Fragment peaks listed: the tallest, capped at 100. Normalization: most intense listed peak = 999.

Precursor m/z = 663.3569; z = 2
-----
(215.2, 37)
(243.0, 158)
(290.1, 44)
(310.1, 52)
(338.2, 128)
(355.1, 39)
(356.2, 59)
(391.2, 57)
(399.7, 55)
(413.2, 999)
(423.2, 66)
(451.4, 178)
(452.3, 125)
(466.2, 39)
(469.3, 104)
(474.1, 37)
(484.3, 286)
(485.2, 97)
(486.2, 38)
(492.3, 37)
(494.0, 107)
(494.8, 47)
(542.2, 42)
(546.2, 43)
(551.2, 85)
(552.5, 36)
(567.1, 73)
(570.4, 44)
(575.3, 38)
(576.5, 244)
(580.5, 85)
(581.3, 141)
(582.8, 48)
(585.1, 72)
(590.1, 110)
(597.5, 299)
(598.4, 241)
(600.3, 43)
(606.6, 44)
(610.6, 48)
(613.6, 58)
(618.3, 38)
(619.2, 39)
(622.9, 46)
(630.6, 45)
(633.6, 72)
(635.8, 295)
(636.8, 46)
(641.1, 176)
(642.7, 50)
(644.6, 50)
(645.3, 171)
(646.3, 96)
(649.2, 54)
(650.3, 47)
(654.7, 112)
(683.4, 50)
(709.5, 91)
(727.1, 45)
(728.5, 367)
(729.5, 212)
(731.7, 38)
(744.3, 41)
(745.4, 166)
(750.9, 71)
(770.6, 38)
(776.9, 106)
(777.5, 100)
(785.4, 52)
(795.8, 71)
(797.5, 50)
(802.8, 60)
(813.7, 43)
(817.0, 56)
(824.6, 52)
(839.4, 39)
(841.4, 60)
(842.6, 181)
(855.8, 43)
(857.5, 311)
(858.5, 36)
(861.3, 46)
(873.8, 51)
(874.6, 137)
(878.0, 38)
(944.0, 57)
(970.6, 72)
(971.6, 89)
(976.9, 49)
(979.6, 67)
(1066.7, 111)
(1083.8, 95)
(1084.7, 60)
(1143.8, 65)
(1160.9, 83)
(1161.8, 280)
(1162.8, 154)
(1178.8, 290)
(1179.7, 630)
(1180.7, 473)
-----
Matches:
- EILLEMIHSIQ, firm, 99%
PTMs: none; Formula: C59H100N14O18S; Calculated mass: 1324.7061 Da; Mass error: -5.1 ppm; Intensity explained: 43%; Protein match: BAG family molecular chaperone regulator 2 (BAG2, O95816); Position in protein: 54-64; Taxon: Homo sapiens; Observed mass: 1324.699 Da; Termini: one end was not made by the enzyme; Residues the ladder does not order: E1-I2
Peak identities: {"484.3": "y4", "597.5": "y5", "728.5": "y6", "857.5": "y7", "970.6": "y8", "1083.8": "y9", "356.2": "b3", "469.3": "b4", "729.5": "b6", "842.6": "b7", "979.6": "b8", "1066.7": "b9", "1179.7": "b10", "839.4": "y7-H2O", "1178.8": "y10-H2O", "338.2": "b3-H2O", "451.4": "b4-H2O", "580.5": "b5-H2O", "824.6": "b7-H2O", "1161.8": "b10-H2O", "215.2": "a2", "654.7": "prec-H2O 2+", "485.2": "y4 M+1", "858.5": "y7 M+1", "1084.7": "y9 M+1", "1162.8": "b10-H2O M+1", "1180.7": "b10 M+1"}

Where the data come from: The sample analysed here came from Homo sapiens. The protease used was trypsin. Fragmentation by CID; spectra measured on LTQ Orbitrap Velos. MS2 resolution: low (0.5 m/z tolerance).